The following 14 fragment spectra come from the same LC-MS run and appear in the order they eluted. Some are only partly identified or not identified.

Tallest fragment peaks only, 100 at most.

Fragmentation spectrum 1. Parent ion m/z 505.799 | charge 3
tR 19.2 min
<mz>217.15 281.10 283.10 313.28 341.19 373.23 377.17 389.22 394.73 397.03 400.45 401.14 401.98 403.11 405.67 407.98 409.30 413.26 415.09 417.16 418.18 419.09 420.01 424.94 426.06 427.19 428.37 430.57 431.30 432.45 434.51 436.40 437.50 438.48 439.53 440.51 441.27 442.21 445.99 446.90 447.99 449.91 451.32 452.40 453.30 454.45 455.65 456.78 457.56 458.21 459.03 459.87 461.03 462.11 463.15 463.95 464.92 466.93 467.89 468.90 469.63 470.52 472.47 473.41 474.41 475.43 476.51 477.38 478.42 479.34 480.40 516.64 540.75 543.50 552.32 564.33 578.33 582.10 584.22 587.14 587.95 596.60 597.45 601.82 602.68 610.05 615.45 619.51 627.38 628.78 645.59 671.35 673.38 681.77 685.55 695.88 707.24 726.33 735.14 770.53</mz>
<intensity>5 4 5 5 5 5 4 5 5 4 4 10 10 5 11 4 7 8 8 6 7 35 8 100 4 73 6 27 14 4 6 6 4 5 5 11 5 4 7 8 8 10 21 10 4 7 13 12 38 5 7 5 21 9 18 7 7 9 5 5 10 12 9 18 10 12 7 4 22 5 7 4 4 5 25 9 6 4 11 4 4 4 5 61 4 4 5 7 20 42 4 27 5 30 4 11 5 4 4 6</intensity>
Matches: no reliable match

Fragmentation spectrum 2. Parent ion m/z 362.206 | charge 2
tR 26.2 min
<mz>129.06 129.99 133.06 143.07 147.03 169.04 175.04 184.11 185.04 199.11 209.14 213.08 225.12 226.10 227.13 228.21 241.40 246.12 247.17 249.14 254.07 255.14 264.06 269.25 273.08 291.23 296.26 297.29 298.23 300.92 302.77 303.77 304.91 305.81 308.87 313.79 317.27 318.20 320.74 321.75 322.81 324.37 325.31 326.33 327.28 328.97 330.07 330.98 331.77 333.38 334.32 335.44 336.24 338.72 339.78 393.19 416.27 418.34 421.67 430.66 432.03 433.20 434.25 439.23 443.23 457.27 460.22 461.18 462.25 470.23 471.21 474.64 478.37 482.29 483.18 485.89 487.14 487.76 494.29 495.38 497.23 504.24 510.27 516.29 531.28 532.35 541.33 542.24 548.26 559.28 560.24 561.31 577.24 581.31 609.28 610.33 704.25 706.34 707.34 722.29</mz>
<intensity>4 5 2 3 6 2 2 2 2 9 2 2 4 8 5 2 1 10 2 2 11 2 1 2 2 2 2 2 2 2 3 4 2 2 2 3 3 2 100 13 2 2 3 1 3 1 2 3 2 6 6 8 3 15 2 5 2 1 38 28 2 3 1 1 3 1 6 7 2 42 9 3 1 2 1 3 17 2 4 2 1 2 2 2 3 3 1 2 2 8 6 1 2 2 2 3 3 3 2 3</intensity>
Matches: not identified

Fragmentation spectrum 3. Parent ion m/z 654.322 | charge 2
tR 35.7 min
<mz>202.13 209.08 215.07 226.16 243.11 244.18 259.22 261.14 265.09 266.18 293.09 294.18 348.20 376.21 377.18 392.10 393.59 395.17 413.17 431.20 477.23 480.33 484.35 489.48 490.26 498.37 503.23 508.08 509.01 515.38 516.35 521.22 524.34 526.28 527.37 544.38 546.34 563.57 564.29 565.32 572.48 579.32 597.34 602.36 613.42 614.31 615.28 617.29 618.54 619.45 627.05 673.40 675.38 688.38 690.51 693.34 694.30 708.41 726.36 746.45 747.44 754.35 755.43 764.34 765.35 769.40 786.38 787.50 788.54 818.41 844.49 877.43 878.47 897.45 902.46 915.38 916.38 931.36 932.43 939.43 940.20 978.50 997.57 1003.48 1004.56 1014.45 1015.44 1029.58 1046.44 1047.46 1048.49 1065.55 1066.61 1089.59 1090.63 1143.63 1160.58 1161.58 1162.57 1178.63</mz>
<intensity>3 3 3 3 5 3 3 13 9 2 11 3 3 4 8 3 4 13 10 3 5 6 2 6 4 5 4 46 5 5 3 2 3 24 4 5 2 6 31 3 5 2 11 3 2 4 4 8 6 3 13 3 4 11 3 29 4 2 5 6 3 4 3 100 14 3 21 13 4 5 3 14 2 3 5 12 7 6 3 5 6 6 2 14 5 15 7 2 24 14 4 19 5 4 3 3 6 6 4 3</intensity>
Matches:
1. EISTIAESENSK	0.99
Theoretical neutral mass: 1306.6252 Da
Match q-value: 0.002
Protein match: DNA polymerase III delta subunit-like C-terminal domain-containing protein (mhp376, Q600S8)
Explained peaks: 215.07 -> a2, 243.11 -> b2, 348.20 -> y3, 413.17 -> b4-H2O, 431.20 -> b4, 477.23 -> y4, 526.28 -> b5-H2O, 527.37 -> b5-H2O M+1, 544.38 -> b5, 564.29 -> y5, 565.32 -> y5 M+1, 597.34 -> b6-H2O, 675.38 -> y6-H2O, 693.34 -> y6, 694.30 -> y6 M+1, 726.36 -> b7-H2O, 746.45 -> y7-H2O, 747.44 -> y7-H2O M+1, 764.34 -> y7, 765.35 -> y7 M+1, 877.43 -> y8, 878.47 -> y8 M+1, 978.50 -> y9, 1065.55 -> y10, 1066.61 -> y10 M+1, 1143.63 -> b11-H2O, 1160.58 -> y11-H2O, 1178.63 -> y11

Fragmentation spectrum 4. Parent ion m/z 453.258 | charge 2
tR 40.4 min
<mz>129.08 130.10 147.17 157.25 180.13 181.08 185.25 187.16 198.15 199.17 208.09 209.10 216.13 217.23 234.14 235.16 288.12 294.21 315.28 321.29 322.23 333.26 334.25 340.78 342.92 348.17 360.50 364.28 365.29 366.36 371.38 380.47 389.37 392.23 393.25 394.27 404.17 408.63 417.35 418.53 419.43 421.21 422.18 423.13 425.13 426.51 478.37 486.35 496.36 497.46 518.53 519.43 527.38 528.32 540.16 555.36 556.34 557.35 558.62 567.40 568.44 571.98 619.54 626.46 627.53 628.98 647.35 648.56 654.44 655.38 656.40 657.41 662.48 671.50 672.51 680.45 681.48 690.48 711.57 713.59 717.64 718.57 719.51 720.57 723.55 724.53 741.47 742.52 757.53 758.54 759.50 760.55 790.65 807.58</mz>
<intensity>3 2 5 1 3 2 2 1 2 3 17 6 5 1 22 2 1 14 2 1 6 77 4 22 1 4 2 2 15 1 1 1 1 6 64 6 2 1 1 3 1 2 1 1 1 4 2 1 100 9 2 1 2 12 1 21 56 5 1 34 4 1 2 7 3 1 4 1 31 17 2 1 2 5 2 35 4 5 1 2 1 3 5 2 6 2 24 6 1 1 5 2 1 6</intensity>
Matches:
1. QPLAYVSK	0.98
Theoretical neutral mass: 904.5018 Da
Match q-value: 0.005
Protein match: Phosphopentomutase (DeoB, Q601I1)
Explained peaks: 129.08 -> y1-H2O, 147.17 -> y1, 208.09 -> b2-H2O, 216.13 -> y2-H2O, 234.14 -> y2, 322.23 -> b3-NH3, 333.26 -> y3, 340.78 -> y6(2+), 392.23 -> b4-H2O, 393.25 -> b4-NH3, 394.27 -> b4-NH3 M+1, 496.36 -> y4, 497.46 -> y4 M+1, 555.36 -> b5-H2O, 556.34 -> b5-NH3, 557.35 -> b5-NH3 M+1, 567.40 -> y5, 568.44 -> y5 M+1, 654.44 -> b6-H2O, 680.45 -> y6, 681.48 -> y6 M+1, 741.47 -> b7-H2O

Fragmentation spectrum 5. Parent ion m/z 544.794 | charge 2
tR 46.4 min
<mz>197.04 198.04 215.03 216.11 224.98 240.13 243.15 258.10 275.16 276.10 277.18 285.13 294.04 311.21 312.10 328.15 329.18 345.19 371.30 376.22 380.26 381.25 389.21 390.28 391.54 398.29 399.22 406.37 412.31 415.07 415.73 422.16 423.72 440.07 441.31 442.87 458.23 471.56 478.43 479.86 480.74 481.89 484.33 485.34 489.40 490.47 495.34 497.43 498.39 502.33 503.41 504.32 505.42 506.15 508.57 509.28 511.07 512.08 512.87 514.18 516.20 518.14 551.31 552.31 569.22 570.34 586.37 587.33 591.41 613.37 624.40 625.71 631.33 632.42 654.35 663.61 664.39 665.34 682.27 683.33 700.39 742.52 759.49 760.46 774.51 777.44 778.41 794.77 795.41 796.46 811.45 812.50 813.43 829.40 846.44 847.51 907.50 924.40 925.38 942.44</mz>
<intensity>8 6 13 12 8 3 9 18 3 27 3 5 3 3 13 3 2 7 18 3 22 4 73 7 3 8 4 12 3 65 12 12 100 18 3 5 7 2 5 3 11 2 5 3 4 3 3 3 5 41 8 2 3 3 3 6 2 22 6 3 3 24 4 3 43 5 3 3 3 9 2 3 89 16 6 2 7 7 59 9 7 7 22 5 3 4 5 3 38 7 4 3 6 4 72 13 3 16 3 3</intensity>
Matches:
1. EISQEIIEK	0.99
Theoretical neutral mass: 1087.5761 Da
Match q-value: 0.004
Protein match: Uncharacterized protein (mhp005, Q602E5)
Explained peaks: 215.03 -> a2, 224.98 -> b2-H2O, 243.15 -> b2, 258.10 -> y2-H2O, 276.10 -> y2, 312.10 -> b3-H2O, 371.30 -> y3-H2O or y6-H2O(2+), 380.26 -> y6(2+), 389.21 -> y3, 390.28 -> y3 M+1, 423.72 -> y7(2+), 458.23 -> b4, 480.74 -> y8(2+), 484.33 -> y4-H2O, 502.33 -> y4, 503.41 -> y4 M+1, 569.22 -> b5-H2O, 570.34 -> b5-H2O M+1, 587.33 -> b5, 613.37 -> y5-H2O, 631.33 -> y5, 632.42 -> y5 M+1, 682.27 -> b6-H2O, 700.39 -> b6, 759.49 -> y6, 760.46 -> y6 M+1, 795.41 -> b7-H2O, 813.43 -> b7, 829.40 -> y7-NH3, 846.44 -> y7, 847.51 -> y7 M+1, 924.40 -> b8-H2O, 942.44 -> b8

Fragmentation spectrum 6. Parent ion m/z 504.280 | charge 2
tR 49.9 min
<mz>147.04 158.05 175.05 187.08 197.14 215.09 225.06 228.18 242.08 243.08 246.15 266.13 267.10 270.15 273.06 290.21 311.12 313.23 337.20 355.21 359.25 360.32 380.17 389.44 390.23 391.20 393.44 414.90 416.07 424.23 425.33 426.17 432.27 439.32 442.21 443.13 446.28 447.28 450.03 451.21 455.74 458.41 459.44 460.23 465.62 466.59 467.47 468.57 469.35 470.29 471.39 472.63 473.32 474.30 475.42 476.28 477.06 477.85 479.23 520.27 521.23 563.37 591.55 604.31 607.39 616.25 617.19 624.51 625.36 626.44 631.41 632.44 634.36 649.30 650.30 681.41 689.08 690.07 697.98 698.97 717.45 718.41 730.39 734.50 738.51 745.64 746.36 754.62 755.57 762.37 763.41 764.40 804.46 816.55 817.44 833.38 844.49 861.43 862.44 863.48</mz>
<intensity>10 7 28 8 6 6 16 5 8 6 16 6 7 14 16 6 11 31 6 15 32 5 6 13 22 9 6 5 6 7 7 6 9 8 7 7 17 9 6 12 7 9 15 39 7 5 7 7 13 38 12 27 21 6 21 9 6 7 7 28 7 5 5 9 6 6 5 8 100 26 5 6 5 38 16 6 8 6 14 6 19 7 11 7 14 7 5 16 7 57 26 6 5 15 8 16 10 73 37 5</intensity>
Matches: unknown

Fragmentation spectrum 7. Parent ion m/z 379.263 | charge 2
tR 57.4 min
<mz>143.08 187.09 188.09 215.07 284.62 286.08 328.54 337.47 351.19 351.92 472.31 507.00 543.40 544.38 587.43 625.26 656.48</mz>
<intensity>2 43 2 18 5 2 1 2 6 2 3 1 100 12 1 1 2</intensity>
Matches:
1. TIALIVK	0.70
Explained peaks: 187.09 -> a2, 215.07 -> b2, 472.31 -> y4, 543.40 -> y5, 544.38 -> y5 M+1

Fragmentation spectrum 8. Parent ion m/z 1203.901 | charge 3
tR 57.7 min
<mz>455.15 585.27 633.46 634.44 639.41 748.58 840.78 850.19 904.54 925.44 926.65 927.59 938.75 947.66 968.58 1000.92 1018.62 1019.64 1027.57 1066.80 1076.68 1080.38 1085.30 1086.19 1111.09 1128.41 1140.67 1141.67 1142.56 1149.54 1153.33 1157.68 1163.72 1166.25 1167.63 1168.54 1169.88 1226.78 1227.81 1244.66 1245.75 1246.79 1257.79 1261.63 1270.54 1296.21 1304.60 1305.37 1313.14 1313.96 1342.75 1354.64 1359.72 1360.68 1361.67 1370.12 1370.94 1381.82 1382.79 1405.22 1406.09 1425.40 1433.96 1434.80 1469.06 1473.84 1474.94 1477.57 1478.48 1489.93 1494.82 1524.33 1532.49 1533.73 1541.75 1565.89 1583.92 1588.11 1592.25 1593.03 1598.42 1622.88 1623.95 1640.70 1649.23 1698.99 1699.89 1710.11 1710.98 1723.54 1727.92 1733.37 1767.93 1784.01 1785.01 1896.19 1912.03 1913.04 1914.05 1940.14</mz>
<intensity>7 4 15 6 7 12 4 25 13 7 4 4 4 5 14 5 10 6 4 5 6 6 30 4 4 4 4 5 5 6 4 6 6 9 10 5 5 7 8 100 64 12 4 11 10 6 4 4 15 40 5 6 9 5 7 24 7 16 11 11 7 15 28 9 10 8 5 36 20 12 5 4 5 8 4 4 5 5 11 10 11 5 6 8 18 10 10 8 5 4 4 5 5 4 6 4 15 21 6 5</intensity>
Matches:
1. SPENTQSGALSQQIRGEQPQNDPENGVDSQLSAK	0.99
Theoretical neutral mass: 3608.6939 Da
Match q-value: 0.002
Protein match: Large ribosomal subunit protein uL22 (rplV, Q601K9)
Explained peaks: 633.46 -> y6, 634.44 -> y6 M+1, 639.41 -> b6-H2O, 748.58 -> y7, 850.19 -> y16(2+), 904.54 -> y9, 968.58 -> b10-NH3, 1018.62 -> y10, 1019.64 -> y10 M+1, 1085.30 -> y20(2+), 1141.67 -> y21(2+), 1226.78 -> y12-H2O, 1244.66 -> y12, 1245.75 -> y12 M+1, 1313.14 -> y24(2+), 1342.75 -> y13-NH3, 1359.72 -> y13, 1360.68 -> y13 M+1, 1370.12 -> y25(2+), 1405.22 -> y26(2+), 1433.96 -> y27(2+), 1473.84 -> y14, 1474.94 -> y14 M+1, 1477.57 -> y28(2+), 1592.25 -> y30(2+), 1649.23 -> y31(2+), 1698.99 -> y16, 1699.89 -> y16 M+1, 1784.01 -> b17, 1912.03 -> b18, 1913.04 -> b18 M+1

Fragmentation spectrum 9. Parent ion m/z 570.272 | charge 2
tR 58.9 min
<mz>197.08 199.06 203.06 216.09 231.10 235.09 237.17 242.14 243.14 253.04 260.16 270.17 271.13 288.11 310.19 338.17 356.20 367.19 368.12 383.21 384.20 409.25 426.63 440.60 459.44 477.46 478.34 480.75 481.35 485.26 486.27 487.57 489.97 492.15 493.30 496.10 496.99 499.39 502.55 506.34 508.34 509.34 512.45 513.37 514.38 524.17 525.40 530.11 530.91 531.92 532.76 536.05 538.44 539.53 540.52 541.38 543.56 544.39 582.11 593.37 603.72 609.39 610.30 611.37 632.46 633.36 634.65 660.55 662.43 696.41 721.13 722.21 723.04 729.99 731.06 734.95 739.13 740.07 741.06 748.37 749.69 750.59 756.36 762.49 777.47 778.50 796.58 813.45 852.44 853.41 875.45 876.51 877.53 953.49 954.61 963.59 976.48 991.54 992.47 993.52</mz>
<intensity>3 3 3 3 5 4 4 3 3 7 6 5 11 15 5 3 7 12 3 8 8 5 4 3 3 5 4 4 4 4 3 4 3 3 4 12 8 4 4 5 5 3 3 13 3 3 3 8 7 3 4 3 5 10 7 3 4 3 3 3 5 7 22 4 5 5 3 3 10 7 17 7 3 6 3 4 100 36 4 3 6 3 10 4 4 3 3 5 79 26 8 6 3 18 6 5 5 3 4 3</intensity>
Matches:
1. WTLENEGYK	0.99
Theoretical neutral mass: 1138.5295 Da
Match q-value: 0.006
Protein match: PDxFFG protein (mhp165, Q601N7)
Explained peaks: 260.16 -> a2, 270.17 -> b2-H2O, 271.13 -> b2-NH3, 288.11 -> b2, 310.19 -> y2, 367.19 -> y3, 368.12 -> y3 M+1, 383.21 -> b3-H2O, 496.10 -> y4, 610.30 -> y5, 611.37 -> y5 M+1, 739.13 -> y6, 740.07 -> y6 M+1, 756.36 -> b6-NH3, 852.44 -> y7, 853.41 -> y7 M+1, 953.49 -> y8, 954.61 -> y8 M+1

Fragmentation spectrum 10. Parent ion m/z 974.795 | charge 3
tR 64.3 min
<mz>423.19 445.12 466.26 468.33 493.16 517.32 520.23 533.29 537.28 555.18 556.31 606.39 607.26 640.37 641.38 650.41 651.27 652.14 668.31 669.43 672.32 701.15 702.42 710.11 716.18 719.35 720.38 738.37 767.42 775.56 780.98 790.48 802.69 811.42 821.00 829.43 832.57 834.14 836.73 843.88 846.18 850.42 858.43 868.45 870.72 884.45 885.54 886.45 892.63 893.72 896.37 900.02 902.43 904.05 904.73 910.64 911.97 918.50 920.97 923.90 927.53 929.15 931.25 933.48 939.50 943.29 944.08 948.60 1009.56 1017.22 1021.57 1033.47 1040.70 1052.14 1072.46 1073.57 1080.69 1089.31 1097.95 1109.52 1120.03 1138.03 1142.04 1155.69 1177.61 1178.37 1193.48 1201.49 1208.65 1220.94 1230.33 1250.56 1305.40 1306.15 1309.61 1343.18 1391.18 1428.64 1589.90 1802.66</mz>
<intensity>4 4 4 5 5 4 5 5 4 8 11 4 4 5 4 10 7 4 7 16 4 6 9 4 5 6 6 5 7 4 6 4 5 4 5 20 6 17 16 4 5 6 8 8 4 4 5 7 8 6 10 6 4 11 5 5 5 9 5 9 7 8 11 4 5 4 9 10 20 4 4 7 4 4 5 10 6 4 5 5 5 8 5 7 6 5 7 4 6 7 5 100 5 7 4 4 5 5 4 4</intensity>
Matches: not identified

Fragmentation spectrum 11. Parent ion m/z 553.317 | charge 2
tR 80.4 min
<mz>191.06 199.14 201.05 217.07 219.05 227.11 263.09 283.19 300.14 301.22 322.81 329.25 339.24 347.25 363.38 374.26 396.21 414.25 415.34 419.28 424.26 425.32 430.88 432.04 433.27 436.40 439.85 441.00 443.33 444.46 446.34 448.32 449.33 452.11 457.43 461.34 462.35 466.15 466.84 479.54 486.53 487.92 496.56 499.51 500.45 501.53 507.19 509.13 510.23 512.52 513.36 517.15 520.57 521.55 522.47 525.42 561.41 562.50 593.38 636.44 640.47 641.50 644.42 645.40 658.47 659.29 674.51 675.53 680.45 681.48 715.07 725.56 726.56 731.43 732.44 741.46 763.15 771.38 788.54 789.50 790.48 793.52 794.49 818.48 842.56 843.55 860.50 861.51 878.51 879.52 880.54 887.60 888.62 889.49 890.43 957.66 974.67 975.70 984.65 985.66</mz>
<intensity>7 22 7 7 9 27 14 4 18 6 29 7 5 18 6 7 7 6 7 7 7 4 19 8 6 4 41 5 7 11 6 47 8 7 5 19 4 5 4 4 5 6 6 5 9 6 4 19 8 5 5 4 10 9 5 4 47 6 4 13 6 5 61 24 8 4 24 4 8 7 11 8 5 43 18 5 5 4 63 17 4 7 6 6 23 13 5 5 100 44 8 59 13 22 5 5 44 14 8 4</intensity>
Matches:
1. MSVNLLTSLK	0.95
Theoretical neutral mass: 1104.6213 Da
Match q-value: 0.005
Protein match: Ascorbate-specific PTS system EIIA component (sgaA, Q600R8)
Explained peaks: 191.06 -> a2, 201.05 -> b2-H2O, 219.05 -> b2, 300.14 -> b3-H2O, 347.25 -> y3, 414.25 -> b4-H2O, 444.46 -> y8(2+), 448.32 -> y4, 449.33 -> y4 M+1, 561.41 -> y5, 562.50 -> y5 M+1, 640.47 -> b6-H2O, 658.47 -> b6, 659.29 -> b6 M+1, 674.51 -> y6, 675.53 -> y6 M+1, 741.46 -> b7-H2O, 788.54 -> y7, 789.50 -> y7 M+1, 887.60 -> y8, 888.62 -> y8 M+1, 974.67 -> y9, 975.70 -> y9 M+1

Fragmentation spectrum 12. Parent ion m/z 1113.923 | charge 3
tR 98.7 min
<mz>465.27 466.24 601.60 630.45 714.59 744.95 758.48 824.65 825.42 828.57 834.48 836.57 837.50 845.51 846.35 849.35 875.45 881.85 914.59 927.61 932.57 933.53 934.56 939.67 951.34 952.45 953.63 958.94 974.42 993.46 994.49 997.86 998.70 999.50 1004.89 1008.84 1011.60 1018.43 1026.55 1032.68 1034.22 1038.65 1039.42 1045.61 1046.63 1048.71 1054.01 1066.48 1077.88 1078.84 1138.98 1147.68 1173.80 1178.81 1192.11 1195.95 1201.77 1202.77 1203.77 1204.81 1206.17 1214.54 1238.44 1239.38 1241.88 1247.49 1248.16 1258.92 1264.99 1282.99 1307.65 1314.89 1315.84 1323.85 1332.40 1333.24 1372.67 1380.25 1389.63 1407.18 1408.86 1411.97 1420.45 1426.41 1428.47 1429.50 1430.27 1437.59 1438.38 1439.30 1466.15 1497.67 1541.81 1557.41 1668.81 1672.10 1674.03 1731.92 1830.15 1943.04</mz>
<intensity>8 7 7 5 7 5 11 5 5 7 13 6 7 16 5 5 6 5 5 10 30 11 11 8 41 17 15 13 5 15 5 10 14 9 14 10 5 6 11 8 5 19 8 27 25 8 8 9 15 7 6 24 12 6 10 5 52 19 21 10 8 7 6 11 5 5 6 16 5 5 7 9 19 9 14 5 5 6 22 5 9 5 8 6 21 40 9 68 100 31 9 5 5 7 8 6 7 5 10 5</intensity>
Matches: unassigned

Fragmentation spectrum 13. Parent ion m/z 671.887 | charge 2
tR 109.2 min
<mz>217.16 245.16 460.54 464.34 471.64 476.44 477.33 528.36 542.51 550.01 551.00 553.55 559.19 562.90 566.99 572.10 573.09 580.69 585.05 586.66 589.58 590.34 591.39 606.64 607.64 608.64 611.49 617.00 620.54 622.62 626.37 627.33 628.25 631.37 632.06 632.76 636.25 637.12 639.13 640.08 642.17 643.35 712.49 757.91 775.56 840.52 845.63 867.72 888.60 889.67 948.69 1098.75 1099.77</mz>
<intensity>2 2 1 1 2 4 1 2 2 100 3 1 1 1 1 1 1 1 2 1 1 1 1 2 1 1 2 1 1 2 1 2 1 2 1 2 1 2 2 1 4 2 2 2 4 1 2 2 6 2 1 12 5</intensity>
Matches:
1. MIPIIDALSEIK	0.85
Theoretical neutral mass: 1341.7578 Da
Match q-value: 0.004
Protein match: DUF2779 domain-containing protein (mhp423, Q600N2)
Explained peaks: 217.16 -> a2, 245.16 -> b2, 476.44 -> y4, 477.33 -> y4 M+1, 550.01 -> y10(2+), 606.64 -> y11(2+), 775.56 -> y7, 888.60 -> y8, 889.67 -> y8 M+1, 1098.75 -> y10, 1099.77 -> y10 M+1

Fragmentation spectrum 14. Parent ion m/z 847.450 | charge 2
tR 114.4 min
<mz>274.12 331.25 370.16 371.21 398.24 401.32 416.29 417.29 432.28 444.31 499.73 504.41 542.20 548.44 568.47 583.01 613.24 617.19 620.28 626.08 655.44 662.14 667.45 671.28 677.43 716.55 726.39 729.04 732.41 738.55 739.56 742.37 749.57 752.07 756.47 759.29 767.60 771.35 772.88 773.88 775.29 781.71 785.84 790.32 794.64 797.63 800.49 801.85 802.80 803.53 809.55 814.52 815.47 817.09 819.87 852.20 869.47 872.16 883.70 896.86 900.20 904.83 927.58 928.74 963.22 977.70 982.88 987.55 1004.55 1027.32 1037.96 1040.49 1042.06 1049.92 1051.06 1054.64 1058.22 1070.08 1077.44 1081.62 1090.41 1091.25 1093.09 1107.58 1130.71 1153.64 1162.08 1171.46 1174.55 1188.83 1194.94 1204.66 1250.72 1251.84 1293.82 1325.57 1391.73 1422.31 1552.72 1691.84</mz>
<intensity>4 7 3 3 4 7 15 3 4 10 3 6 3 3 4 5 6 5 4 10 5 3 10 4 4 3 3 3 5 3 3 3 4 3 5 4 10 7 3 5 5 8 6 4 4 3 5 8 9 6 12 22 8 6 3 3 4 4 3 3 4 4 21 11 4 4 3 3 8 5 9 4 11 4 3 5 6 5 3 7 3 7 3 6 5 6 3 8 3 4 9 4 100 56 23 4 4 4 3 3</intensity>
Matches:
1. SWGIPLIIFYDQNK	0.98
Theoretical neutral mass: 1692.8875 Da
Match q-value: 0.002
Protein match: Isoleucine--tRNA ligase (ileS, Q602B7)
Explained peaks: 331.25 -> b3, 416.29 -> a4, 444.31 -> b4, 504.41 -> y4, 626.08 -> y10(2+), 667.45 -> y5, 739.56 -> a7, 749.57 -> b7-H2O, 767.60 -> b7, 814.52 -> y6, 815.47 -> y6 M+1, 927.58 -> y7, 928.74 -> y7 M+1, 1153.64 -> y9, 1250.72 -> y10, 1251.84 -> y10 M+1

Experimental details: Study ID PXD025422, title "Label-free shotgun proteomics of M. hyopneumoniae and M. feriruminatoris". Organisms in this study: Mesomycoplasma hyopneumoniae 232 and Mycoplasma feriruminatoris. Sample conditions: strain: 232; material: cells; medium: Hayflick medium without glucose with 0.5% sodium pyruvate; time: 48 h growth. Enzyme: trypsin. Tandem mass spectra were obtained on LTQ Orbitrap Velos by means of CID fragmentation. MS2 resolution: low (0.5 m/z tolerance).